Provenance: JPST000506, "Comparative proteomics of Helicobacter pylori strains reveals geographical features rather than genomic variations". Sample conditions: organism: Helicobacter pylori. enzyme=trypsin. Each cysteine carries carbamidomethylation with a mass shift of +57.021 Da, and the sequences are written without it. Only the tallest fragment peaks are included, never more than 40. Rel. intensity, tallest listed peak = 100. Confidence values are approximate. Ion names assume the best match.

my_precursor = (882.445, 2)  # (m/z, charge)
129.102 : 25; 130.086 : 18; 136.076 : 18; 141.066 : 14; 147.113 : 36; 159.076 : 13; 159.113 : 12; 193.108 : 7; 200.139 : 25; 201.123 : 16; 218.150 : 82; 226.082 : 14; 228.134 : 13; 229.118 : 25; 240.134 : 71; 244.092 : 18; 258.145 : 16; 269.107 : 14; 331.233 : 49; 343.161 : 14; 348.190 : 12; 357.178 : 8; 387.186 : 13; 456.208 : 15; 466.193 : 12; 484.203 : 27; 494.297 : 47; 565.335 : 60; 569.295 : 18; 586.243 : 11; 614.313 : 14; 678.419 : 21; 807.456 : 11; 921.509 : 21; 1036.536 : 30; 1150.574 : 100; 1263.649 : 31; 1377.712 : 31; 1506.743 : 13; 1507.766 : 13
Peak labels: 129.10 (y1-H2O), 130.09 (y1-NH3), 136.08 (imm(Y)), 141.07 (b2-H2O), 147.11 (y1), 159.08 (b2), 200.14 (y2-H2O), 201.12 (y2-NH3), 218.15 (y2), 226.08 (EN-H2O internal), 228.13 (NL internal), 229.12 (VE internal), 240.13 (b3-H2O), 244.09 (EN internal), 258.15 (b3), 331.23 (y3), 343.16 (VEN internal), 348.19 (IAY internal), 357.18 (ENL internal), 387.19 (b4), 484.20 (b5-NH3), 494.30 (y4), 565.34 (y5), 614.31 (b6), 678.42 (y6), 807.46 (y7), 921.51 (y8), 1036.54 (y9), 1150.57 (y10), 1263.65 (y11), 1377.71 (y12), 1506.74 (y13)
Call: ASVENLNDNEIAYIAK
Reliability: almost certain, 99%
Matched intensity: 90%; Bond coverage: 14 of 15; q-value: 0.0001; Precursor neutral mass: 1762.875 Da